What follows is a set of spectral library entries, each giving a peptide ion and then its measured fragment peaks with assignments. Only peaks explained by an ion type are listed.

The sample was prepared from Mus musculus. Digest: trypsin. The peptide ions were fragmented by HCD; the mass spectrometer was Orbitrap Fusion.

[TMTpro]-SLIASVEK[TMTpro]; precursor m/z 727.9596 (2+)
mz:305.2158 ab:462 [intact tag]
mz:392.2478 ab:752 [b(1)]
mz:451.3225 ab:748 [y(1)]
mz:505.3322 ab:760 [b(2)]
mz:580.3665 ab:439 [y(2)]
mz:618.4158 ab:956 [b(3)]
mz:679.4324 ab:278 [y(3)]
mz:689.4551 ab:813 [b(4)]
mz:766.4680 ab:440 [y(4)]
mz:776.4875 ab:370 [b(5)]
mz:837.5039 ab:999 [y(5)]
mz:857.5426 ab:256 [b(6)-18]
mz:875.5560 ab:356 [b(6)]
mz:950.5862 ab:367 [y(6)]
mz:1004.5947 ab:453 [b(7)]
mz:1063.6724 ab:316 [y(7)]
How sure: 99%

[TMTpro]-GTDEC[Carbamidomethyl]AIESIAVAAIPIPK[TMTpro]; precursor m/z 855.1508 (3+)
mz:102.0553 ab:37 [Imm-E]
mz:274.6900 ab:62 [y(2)^2]
mz:305.2166 ab:69 [intact tag]
mz:451.3213 ab:246 [y(1)]
mz:548.3754 ab:999 [y(2)]
mz:661.4577 ab:87 [y(3)]
mz:707.3554 ab:60 [b(4)]
mz:758.5132 ab:379 [y(4)]
mz:867.3854 ab:94 [b(5)]
mz:938.4229 ab:396 [b(6)]
mz:1051.5071 ab:170 [b(7)]
mz:1180.5541 ab:76 [b(8)]
mz:1249.5765 ab:153 [b(9)-18]
mz:1267.5929 ab:80 [b(9)]
How sure: 99%

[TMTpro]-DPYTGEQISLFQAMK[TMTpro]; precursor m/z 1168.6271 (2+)
mz:258.1096 ab:28 [int. EQ]
mz:305.2153 ab:107 [intact tag]
mz:416.1786 ab:35 [int. TGEQ]
mz:420.2430 ab:999 [b(1)]
mz:451.3214 ab:386 [y(1)]
mz:517.2957 ab:26 [b(2)]
mz:548.2327 ab:48 [int. PYTGE]
mz:582.3622 ab:226 [y(2)]
mz:652.3651 ab:73 [a(3)]
mz:653.3993 ab:293 [y(3)]
mz:676.2953 ab:68 [int. PYTGEQ]
mz:680.3608 ab:134 [b(3)]
mz:764.4295 ab:69 [y(4)-17]
mz:781.4009 ab:90 [b(4)]
mz:781.4608 ab:87 [y(4)]
mz:838.4294 ab:33 [b(5)]
mz:928.5282 ab:215 [y(5)]
mz:939.4803 ab:43 [a(6)]
mz:967.4736 ab:164 [b(6)]
mz:1041.6111 ab:103 [y(6)]
mz:1095.5302 ab:224 [b(7)]
mz:1128.6428 ab:245 [y(7)]
mz:1159.6246 ab:36 [prec-18^2]
mz:1208.6122 ab:97 [b(8)]
mz:1241.7291 ab:52 [y(8)]
mz:1277.6375 ab:58 [b(9)-18]
mz:1295.6444 ab:61 [b(9)]
mz:1369.7804 ab:59 [y(9)]
mz:1390.7284 ab:39 [b(10)-18]
mz:1917.0117 ab:70 [y(14)]
How sure: 99%

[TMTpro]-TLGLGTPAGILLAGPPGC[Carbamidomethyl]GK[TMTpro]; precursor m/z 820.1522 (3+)
mz:141.1025 ab:44 [int. PA-28]
mz:155.0815 ab:94 [int. GP]
mz:169.0973 ab:72 [int. PA]
mz:171.1129 ab:37 [int. LG]
mz:199.1809 ab:45 [int. IL-28]
mz:226.1187 ab:380 [int. PAG]
mz:227.1759 ab:51 [int. IL]
mz:228.1349 ab:56 [int. GLG]
mz:305.2156 ab:80 [intact tag]
mz:327.1658 ab:52 [int. GTPA]
mz:339.2038 ab:111 [int. PAGI]
mz:406.2628 ab:55 [b(1)]
mz:411.7280 ab:260 [y(5)^2]
mz:451.3216 ab:145 [y(1)]
mz:452.2885 ab:51 [int. PAGIL]
mz:460.2550 ab:877 [y(6)^2]
mz:488.7659 ab:51 [y(7)^2]
mz:508.3443 ab:186 [y(2)]
mz:519.3483 ab:80 [b(2)]
mz:576.3714 ab:131 [b(3)]
mz:661.4585 ab:63 [a(4)]
mz:668.3750 ab:84 [y(3)]
mz:689.4556 ab:202 [b(4)]
mz:725.3972 ab:283 [y(4)]
mz:746.4768 ab:213 [b(5)]
mz:822.4497 ab:502 [y(5)]
mz:829.5126 ab:195 [b(6)-18]
mz:847.5243 ab:999 [b(6)]
mz:919.5032 ab:625 [y(6)]
mz:976.5252 ab:431 [y(7)]
mz:1015.6149 ab:85 [b(8)]
mz:1047.5620 ab:149 [y(8)]
mz:1072.6377 ab:476 [b(9)]
mz:1160.6443 ab:69 [y(9)]
mz:1185.7224 ab:166 [b(10)]
mz:1298.8083 ab:100 [b(11)]
How sure: 99%

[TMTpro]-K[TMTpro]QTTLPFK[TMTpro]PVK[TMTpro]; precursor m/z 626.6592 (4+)
mz:101.0709 ab:58 [Imm-Q]
mz:120.0810 ab:210 [Imm-F]
mz:305.2162 ab:212 [intact tag]
mz:369.2650 ab:98 [b(1)^2]
mz:451.3224 ab:999 [y(1)]
mz:534.3442 ab:256 [b(4)^2]
mz:550.3881 ab:137 [y(2)]
mz:590.8849 ab:352 [b(5)^2]
mz:647.4457 ab:658 [y(3)]
mz:662.4382 ab:272 [y(6)^2]
mz:677.4366 ab:151 [int. PFK[TMTpro]]
mz:1067.6738 ab:137 [b(4)]
mz:1323.8735 ab:136 [y(6)]
How sure: 99%